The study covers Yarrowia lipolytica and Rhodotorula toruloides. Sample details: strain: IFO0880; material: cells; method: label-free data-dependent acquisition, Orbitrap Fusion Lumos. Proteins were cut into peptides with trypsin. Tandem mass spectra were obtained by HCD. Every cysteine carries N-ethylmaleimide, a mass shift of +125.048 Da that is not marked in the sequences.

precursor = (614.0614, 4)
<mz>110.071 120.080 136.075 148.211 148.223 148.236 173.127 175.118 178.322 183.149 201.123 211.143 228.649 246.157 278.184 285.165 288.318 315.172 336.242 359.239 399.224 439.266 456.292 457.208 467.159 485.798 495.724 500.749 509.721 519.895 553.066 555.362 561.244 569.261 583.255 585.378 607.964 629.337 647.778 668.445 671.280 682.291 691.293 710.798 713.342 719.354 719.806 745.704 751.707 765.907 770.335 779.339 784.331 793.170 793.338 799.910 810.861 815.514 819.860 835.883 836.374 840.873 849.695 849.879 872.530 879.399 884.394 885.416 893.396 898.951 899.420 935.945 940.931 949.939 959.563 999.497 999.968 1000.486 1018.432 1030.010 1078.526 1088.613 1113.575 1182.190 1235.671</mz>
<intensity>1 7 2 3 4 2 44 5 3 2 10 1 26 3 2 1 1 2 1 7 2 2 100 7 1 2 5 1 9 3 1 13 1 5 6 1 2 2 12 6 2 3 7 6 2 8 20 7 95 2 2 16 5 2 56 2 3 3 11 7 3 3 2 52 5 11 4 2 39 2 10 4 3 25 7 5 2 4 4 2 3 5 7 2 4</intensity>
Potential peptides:
1. SLPPFDHETGHFESGFLVPLAR [0.99]
Elemental formula: C114H165N29O32
Theoretical neutral mass: 2452.2175 Da
Error: -0.4 ppm
Bonds covered: 16 of 21
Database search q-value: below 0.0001
Measured neutral mass: 2452.216 Da
Termini: one end was not made by the enzyme
Residues the ladder does not order: S1-L2, F5-D6, H7-E8, T9-H11
Peak assignments: Imm-H = 110.071, Imm-F = 120.080, a(2) = 173.127, y(1) = 175.118, internal-LP-CO = 183.149, b(2) = 201.123, internal-LP = 211.143, y(4)++ = 228.649, y(2) = 246.157, y(5)++ = 278.184, y(3) = 359.239, y(4)-NH3 = 439.266, y(4) = 456.292, internal-PPFD = 457.208, y(5) = 555.362, y(6) = 668.445, y(19)+++ = 719.354, y(20)+++ = 751.707, y(14)++ = 765.907, b(15)-H2O++ = 810.861, y(7) = 815.514, b(15)++ = 819.860, y(8) = 872.530, b(16)-H2O++ = 884.394, b(16)++ = 893.396, y(16)++ = 898.951, b(17)-H2O++ = 940.931, b(17)++ = 949.939, y(9) = 959.563, y(18)++ = 1030.010, y(19)++ = 1078.526, y(10) = 1088.613, y(11) = 1235.671